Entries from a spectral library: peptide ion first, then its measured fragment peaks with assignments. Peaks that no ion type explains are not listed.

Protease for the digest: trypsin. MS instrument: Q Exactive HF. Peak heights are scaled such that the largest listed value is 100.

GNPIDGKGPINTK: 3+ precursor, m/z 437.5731
129.102 100 y1-H2O
130.087 16 y1-NH3
147.113 23 y1
155.045 18 b2-NH3
172.071 7 b2
248.159 7 y2
252.097 6 b3-NH3
362.202 10 y3
561.317 7 y11-H2O(2+)
629.362 25 y6
929.502 8 y9
Certainty: 0.99